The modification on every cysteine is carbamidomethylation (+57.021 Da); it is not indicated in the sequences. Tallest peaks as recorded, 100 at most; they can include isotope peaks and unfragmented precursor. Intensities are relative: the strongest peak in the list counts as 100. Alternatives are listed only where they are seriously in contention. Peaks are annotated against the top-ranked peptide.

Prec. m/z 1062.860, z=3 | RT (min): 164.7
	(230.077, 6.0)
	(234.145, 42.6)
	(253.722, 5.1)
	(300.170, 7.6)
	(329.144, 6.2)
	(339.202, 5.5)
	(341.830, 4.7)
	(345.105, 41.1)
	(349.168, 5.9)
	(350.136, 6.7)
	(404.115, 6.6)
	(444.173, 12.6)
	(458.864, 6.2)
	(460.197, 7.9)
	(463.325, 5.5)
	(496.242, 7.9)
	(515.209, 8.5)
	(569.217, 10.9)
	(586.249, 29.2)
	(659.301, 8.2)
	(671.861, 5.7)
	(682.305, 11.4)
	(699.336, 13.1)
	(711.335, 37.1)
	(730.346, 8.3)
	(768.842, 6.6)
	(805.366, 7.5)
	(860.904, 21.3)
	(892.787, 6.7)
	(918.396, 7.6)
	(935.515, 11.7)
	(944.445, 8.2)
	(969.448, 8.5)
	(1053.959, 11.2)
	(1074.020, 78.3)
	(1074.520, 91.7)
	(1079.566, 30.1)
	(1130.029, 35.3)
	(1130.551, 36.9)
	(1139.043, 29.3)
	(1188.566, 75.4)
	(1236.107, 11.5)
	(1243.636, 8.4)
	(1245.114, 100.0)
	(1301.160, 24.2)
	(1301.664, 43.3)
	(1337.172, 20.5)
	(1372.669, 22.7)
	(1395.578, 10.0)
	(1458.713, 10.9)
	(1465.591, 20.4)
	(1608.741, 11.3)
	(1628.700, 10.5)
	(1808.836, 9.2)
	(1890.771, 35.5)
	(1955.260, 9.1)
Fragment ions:
y8+	935.515
y10+ +GS	1079.566
y15+	1608.741
y17+ +AE	1808.836
y20++ +PIQ	1074.020
y24++	1301.160
b2+ +DN	230.077
b3+ +D	345.105
b4+ +V	444.173
b5+ +A	515.209
b6+ +A	586.249
b7+ +I	699.336
y21-NH3++	1130.029
y23-NH3++	1236.107
b6-NH3+	569.217
b7-NH3+	682.305
int NDV	329.144
int PIQ	339.202
y20++ iso1	1074.520
y24++ iso1	1301.664
Peptide: DNDVAAIIVEPIQAEGGDHYGSPAFFQGLR, high, 90%
Mods: none
Formula: C142H212N38O46
Calculated monoisotopic mass: 3185.5418 Da
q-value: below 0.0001
Source protein: Probable 4-aminobutyrate aminotransferase, mitochondrial (gta-1, Q21217)
Residues: 268-297
Species: Caenorhabditis elegans
Stretches of unproven order: D1-N2, I8-E10, P11-Q13, A14-E15, G16-Y20, G21-S22, P23-R30

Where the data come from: The biological source of the sample is Caenorhabditis elegans. Conditions of this sample: material: whole worms; extract: tryptic digest of worm lysate. Proteins were proteolysed with trypsin. Recorded on Q Exactive.